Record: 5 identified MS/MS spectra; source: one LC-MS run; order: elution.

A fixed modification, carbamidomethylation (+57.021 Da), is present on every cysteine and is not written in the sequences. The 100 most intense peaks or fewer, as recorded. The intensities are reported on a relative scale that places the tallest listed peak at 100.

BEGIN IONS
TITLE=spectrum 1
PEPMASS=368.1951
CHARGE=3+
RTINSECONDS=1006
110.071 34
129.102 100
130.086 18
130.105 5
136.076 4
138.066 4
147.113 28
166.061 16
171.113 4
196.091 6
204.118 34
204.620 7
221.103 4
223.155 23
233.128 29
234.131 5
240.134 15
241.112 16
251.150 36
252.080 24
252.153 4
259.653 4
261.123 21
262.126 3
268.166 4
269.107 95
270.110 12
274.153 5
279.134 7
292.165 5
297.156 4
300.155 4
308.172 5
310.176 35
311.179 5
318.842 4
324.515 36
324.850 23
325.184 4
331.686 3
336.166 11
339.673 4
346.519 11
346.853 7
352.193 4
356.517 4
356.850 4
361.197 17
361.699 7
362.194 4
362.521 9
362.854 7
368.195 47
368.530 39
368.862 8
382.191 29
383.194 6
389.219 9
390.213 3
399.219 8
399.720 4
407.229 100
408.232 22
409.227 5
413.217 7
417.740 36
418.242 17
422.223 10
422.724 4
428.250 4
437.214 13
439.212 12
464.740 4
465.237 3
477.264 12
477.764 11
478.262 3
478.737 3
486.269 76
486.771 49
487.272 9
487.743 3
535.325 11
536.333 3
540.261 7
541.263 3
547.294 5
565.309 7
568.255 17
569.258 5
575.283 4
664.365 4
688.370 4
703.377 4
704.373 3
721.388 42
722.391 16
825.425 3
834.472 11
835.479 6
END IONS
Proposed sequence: MHLGEKPYK, 0.99
Theoretical neutral mass: 1101.5641 Da
Peak identities: 129.102 y1-18, 407.229 y3, 269.107 b2, 486.269 y8^2, 486.771 y8^2+i, 368.195 prec^3, 721.388 y6, 368.530 prec^3+i, 251.150 internal HL, 324.515 y8^3, 417.740 y7^2, 310.176 y2, 110.071 Imm-H, 204.118 y3^2, 233.128 internal PY-28, 382.191 b3, 147.113 y1, 324.850 y8^3+i, 223.155 internal HL-28, 408.232 y3+i, 261.123 internal PY, 130.086 y1-17, 568.255 b5, 361.197 y6^2, 418.242 y7^2+i, 722.391 y6+i, 241.112 a2, 437.214 internal HLGE, 477.264 y8-18^2, 439.212 b4, 270.110 b2+i, 535.325 y4, 834.472 y7, 477.764 y8-18^2+i, 389.219 y3-18, 362.521 prec-17^3, 487.272 y8^2+2i, 368.862 prec^3+2i, 361.699 y6^2+i, 204.620 y3^2+i, 540.261 a5, 362.854 prec-17^3+i, 383.194 b3+i, 835.479 y7+i, 292.165 y2-18, 409.227 y7-17^2, 569.258 b5+i, 130.105 y1-18+i, 311.179 y2+i, 308.172 internal HLG, 234.131 internal PY-28+i, 171.113 internal LG, 252.153 internal HL+i, 703.377 y6-18, 300.155 internal LGE, 428.250 internal LGEK, 268.166 y4^2, 325.184 y8^3+2i, 136.076 Imm-Y, 664.365 y5, 259.653 y4-17^2, 339.673 b6-18^2, 362.194 prec-18^3, 352.193 y6-18^2, 478.737 b8^2, 478.262 y8-18^2+2i, 262.126 internal PY+i, 541.263 a5+i

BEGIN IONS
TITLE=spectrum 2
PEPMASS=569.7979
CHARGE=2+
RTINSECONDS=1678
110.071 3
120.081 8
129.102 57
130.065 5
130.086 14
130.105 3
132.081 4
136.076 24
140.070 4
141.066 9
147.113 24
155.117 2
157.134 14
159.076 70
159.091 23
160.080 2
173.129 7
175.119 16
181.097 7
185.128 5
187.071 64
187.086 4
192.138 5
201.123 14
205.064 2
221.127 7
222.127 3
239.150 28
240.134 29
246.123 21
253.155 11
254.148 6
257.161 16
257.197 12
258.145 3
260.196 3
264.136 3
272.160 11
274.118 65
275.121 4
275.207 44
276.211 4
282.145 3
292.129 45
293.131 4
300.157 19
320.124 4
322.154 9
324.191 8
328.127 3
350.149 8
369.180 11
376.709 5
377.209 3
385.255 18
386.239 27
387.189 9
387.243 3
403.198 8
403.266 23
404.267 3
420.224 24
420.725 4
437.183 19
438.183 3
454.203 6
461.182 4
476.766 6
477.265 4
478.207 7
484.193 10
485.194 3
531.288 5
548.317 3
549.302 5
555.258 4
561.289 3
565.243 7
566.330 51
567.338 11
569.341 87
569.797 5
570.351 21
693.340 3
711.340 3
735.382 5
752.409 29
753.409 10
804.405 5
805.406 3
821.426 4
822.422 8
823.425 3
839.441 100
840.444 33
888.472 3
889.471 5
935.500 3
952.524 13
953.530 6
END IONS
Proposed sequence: DAISWYQKK, 0.99
Theoretical neutral mass: 1137.5819 Da
Peak identities: 839.441 y6, 159.076 a2, 274.118 internal SW, 187.071 b2, 129.102 y1-18, 566.330 y4, 292.129 internal YQ, 275.207 y2, 840.444 y6+i, 752.409 y5, 386.239 y3-17, 136.076 Imm-Y, 147.113 y1, 420.224 y6^2, 159.091 Imm-W, 403.266 y3, 246.123 internal SW-28, 300.157 b3, 437.183 internal SWY, 385.255 y3-18, 257.161 internal QK, 130.086 y1-17, 201.123 internal IS, 157.134 internal AI-28, 952.524 y7, 257.197 y2-18, 369.180 b4-18, 272.160 a3, 567.338 y4+i, 753.409 y5+i, 322.154 internal WY-28, 387.189 b4, 350.149 internal WY, 478.207 internal WYQ, 565.243 internal SWYQ, 173.129 internal IS-28, 476.766 y7^2, 953.530 y7+i, 569.797 prec^2, 735.382 y5-17, 185.128 internal AI, 549.302 y4-17, 376.709 y5^2, 275.121 internal SW+i, 821.426 y6-18, 555.258 b5-18, 276.211 y2+i, 293.131 internal YQ+i, 477.265 y7^2+i, 420.725 y6^2+i, 561.289 prec-17^2, 264.136 internal YQ-28, 548.317 y4-18, 282.145 b3-18, 387.243 y3-17+i, 404.267 y3+i, 130.105 y1-18+i, 935.500 y7-17, 438.183 internal SWY+i, 377.209 y5^2+i, 160.080 a2+i

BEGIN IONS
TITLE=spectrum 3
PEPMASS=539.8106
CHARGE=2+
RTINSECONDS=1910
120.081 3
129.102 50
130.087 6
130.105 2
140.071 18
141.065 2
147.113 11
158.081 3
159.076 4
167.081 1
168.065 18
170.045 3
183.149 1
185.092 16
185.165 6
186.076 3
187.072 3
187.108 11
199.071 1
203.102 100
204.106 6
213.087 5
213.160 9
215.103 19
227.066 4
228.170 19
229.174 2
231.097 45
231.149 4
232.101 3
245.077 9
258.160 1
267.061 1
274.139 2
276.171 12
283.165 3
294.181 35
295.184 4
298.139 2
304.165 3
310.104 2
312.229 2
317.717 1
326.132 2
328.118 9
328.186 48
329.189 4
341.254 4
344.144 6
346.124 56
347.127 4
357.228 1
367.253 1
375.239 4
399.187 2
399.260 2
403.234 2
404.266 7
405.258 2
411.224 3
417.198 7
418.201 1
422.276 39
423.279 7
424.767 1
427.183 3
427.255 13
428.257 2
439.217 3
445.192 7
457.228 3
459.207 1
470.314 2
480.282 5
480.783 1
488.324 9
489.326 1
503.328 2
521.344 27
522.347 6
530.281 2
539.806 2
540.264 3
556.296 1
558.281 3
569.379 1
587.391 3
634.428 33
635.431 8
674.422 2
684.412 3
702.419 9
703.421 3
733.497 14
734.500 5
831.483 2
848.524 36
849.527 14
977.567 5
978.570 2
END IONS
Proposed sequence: TEDVLVKFK, 0.99
Theoretical neutral mass: 1077.6070 Da
Peak identities: 203.102 a2, 346.124 b3, 129.102 y1-18, 328.186 internal DVL, 231.097 b2, 422.276 y3, 848.524 y7, 294.181 y2, 634.428 y5, 521.344 y4, 215.103 internal DV, 228.170 internal VK, 733.497 y6, 849.527 y7+i, 427.255 internal DVLV, 276.171 y2-18, 187.108 internal DV-28, 147.113 y1, 488.324 internal LVKF, 245.077 internal ED, 213.160 internal VL, 635.431 y5+i, 404.266 y3-18, 445.192 b4, 423.279 y3+i, 417.198 a4, 344.144 internal EDV, 130.087 y1-17, 204.106 a2+i, 185.165 internal VL-28, 522.347 y4+i, 734.500 y6+i, 213.087 b2-18, 977.567 y8, 480.282 y8-18^2, 375.239 internal VKF, 329.189 internal DVL+i, 347.127 b3+i, 341.254 internal LVK, 295.184 y2+i, 227.066 internal ED-18, 120.081 Imm-F, 457.228 internal EDVL, 232.101 b2+i, 427.183 b4-18, 558.281 b5, 326.132 internal EDV-18, 978.570 y8+i, 130.105 y1-18+i, 312.229 internal VLV, 428.257 internal DVLV+i, 530.281 a5, 539.806 prec^2, 229.174 internal VK+i, 480.783 y8-18^2+i, 317.717 y5^2, 418.201 a4+i, 424.767 y7^2, 489.326 internal LVKF+i, 367.253 y6^2

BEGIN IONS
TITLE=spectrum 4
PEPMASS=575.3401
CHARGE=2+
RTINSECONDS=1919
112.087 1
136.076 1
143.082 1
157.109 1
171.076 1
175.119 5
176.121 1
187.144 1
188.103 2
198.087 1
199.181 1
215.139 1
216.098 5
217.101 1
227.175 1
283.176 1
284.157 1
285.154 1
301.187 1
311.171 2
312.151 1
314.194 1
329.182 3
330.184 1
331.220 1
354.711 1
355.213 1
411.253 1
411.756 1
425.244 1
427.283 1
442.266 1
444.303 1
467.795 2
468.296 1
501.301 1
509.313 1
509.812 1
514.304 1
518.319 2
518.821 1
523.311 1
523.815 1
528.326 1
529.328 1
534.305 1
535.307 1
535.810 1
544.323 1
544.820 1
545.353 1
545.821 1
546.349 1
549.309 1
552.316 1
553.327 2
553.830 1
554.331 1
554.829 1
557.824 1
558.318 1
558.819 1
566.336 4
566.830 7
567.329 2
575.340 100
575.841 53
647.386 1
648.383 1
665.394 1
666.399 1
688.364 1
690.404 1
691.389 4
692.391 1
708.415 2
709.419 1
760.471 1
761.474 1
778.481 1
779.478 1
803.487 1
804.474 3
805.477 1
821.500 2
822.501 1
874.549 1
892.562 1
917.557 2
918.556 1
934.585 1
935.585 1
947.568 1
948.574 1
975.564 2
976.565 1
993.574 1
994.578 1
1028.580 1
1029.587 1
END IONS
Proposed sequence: NTLLYTLRR, 0.99
Theoretical neutral mass: 1148.6666 Da
Peak identities: 575.340 prec^2, 575.841 prec^2+i, 566.830 prec-17^2, 175.119 y1, 216.098 b2, 691.389 y5-17, 566.336 prec-18^2, 804.474 y6-17, 329.182 b3, 708.415 y5, 567.329 prec-17^2+i, 975.564 b8, 467.795 y7^2, 188.103 a2, 821.500 y6, 917.557 y7-17, 311.171 b3-18, 518.319 y8^2, 528.326 y4-17, 301.187 a3, 545.353 y4, 805.477 y6-17+i, 198.087 b2-18, 692.391 y5-17+i, 976.565 b8+i, 442.266 b4, 934.585 y7, 468.296 y7^2+i, 411.253 y6^2, 918.556 y7-17+i, 518.821 y8^2+i, 822.501 y6+i, 709.419 y5+i, 112.087 Imm-R-17, 354.711 y5^2, 215.139 internal TL, 947.568 a8, 444.303 y3, 534.305 internal YTLR, 509.313 y8-18^2, 935.585 y7+i, 529.328 y4-17+i, 331.220 y2, 187.144 internal TL-28, 330.184 b3+i, 227.175 internal LL, 314.194 y2-17, 411.756 y6^2+i, 217.101 b2+i, 199.181 internal LL-28, 176.121 y1+i, 803.487 y6-18, 509.812 y8-18^2+i, 425.244 b4-17, 136.076 Imm-Y, 688.364 b6-18, 948.574 a8+i, 355.213 y5^2+i, 535.307 internal YTLR+i, 157.109 y1-18, 690.404 y5-18

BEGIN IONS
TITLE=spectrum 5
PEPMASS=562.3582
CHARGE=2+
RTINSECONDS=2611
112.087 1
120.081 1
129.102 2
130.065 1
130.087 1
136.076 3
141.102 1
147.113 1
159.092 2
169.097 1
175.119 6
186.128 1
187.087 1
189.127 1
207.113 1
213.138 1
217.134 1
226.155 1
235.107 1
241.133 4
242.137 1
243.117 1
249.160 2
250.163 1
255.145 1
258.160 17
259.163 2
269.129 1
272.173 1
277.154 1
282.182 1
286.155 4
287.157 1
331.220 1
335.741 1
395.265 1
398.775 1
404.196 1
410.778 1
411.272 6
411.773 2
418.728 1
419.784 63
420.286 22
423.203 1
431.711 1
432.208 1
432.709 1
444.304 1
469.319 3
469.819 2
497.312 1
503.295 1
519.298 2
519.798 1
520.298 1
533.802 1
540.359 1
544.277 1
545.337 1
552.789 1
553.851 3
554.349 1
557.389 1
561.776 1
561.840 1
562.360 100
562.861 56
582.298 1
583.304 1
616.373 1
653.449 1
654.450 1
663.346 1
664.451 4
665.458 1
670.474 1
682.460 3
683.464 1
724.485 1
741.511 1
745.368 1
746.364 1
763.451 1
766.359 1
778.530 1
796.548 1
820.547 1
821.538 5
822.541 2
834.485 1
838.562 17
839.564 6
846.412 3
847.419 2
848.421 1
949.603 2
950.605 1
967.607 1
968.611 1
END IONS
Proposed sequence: WVPALLLRR, 0.99
Theoretical neutral mass: 1122.7026 Da
Peak identities: 562.360 prec^2, 419.784 y7^2, 562.861 prec^2+i, 420.286 y7^2+i, 258.160 a2, 838.562 y7, 839.564 y7+i, 411.272 y7-17^2, 175.119 y1, 821.538 y7-17, 664.451 internal PALLLR, 286.155 b2, 469.319 y8^2, 553.851 prec-17^2, 822.541 y7-17+i, 949.603 b8, 259.163 a2+i, 411.773 y7-17^2+i, 159.092 Imm-W, 469.819 y8^2+i, 169.097 internal PA, 554.349 prec-17^2+i, 665.458 internal PALLLR+i, 557.389 y4, 741.511 y6, 950.605 b8+i, 282.182 internal PAL, 653.449 y5-17, 724.485 y6-17, 444.304 y3, 670.474 y5, 540.359 y4-17, 287.157 b2+i, 112.087 Imm-R-17, 654.450 y5-17+i, 335.741 y5^2, 141.102 internal PA-28, 395.265 internal PALL, 331.220 y2

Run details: The sample: run type: standard. Fragmentation used: HCD. No biological sample was used; the peptides were synthesised.